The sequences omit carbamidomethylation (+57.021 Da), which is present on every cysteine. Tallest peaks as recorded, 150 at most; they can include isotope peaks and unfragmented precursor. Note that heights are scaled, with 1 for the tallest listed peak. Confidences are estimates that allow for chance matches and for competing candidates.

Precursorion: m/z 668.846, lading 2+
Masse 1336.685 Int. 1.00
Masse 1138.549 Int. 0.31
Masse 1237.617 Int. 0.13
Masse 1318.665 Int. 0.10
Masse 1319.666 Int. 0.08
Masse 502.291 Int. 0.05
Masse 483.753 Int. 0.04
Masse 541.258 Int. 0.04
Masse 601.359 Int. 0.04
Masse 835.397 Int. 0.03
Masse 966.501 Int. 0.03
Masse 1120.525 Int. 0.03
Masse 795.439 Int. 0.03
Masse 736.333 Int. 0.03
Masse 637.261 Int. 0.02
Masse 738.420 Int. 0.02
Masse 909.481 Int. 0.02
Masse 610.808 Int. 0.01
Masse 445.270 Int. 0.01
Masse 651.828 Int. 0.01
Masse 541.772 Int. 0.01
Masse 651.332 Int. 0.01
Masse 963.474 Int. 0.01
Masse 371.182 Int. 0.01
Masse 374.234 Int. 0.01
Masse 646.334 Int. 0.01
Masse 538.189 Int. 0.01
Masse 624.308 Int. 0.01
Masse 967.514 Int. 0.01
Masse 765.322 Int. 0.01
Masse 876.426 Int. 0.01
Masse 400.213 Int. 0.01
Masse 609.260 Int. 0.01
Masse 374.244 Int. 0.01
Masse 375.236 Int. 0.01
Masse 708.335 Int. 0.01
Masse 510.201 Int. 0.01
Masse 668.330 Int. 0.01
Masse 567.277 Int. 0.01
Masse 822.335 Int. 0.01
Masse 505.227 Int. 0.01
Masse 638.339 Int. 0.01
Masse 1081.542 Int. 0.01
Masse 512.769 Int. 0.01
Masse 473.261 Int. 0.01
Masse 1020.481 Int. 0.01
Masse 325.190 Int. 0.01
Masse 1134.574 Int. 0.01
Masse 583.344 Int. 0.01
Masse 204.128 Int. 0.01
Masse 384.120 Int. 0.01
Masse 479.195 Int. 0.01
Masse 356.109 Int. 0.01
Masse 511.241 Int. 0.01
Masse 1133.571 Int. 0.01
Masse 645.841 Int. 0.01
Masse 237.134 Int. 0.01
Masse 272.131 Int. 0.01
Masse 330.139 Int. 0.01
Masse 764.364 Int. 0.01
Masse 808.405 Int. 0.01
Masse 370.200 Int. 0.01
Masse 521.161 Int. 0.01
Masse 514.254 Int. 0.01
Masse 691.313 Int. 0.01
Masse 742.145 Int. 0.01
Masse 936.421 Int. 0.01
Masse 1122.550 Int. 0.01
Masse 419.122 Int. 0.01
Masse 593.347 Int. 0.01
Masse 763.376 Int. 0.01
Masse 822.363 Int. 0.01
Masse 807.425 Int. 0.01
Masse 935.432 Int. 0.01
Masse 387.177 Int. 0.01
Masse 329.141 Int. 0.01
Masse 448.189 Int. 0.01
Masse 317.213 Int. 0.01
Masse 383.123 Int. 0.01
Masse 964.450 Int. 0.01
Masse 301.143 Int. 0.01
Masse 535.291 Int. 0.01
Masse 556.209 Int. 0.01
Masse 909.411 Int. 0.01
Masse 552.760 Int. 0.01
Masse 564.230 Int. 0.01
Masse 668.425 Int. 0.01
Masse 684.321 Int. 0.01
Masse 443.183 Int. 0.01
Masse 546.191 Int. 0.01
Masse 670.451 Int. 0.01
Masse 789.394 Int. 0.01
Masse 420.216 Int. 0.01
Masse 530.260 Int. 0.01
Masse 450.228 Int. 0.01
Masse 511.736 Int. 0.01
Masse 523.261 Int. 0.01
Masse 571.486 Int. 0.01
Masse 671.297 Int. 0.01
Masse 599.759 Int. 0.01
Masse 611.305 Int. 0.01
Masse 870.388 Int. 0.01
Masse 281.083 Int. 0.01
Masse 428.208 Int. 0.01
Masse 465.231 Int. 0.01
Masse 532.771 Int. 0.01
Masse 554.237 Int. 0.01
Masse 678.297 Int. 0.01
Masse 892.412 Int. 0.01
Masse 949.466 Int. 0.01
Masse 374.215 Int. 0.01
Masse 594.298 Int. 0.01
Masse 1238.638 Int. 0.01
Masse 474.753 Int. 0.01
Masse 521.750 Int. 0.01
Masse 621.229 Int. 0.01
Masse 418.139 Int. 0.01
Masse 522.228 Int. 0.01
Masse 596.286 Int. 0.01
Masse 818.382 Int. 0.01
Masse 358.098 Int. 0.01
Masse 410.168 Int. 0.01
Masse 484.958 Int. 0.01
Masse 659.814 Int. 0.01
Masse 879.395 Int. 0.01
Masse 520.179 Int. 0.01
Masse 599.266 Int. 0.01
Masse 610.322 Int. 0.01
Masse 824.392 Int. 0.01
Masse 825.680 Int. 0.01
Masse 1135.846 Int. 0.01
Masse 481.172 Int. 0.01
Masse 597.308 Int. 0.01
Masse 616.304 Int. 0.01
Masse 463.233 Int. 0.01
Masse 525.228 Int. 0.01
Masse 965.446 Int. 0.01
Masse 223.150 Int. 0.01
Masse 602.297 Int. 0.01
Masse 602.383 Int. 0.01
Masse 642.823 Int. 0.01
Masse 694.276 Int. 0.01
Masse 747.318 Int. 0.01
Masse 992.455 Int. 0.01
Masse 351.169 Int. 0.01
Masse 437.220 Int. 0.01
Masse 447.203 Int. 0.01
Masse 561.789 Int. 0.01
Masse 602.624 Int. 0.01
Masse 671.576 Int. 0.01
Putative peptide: VVGDGNGHVGAGLGK
Certainty: very high
Mods: none
Chemical formula: C56H93N19O19
Calculated mass: 1335.6895 Da
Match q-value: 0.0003
Explained peaks:
mz,ion
1336.685,precursor
1138.549,y13
1237.617,y14
502.291,y6
483.753,y11^2
601.359,y7
835.397,b9
966.501,y11
1120.525,y13-18
795.439,y9
736.333,b8
738.420,y8
909.481,y10
445.270,y5
374.234,y4
400.213,a5
708.335,a8
567.277,b13^2
1020.481,b12
1134.574,b13 M+1
204.128,y2
1133.571,b13
329.141,int(VGDG)
317.213,y3
428.208,b5
892.412,b10
949.466,y11-17
818.382,b9-17
599.266,b7
525.228,b6-17

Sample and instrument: The proteins had been digested by trypsin.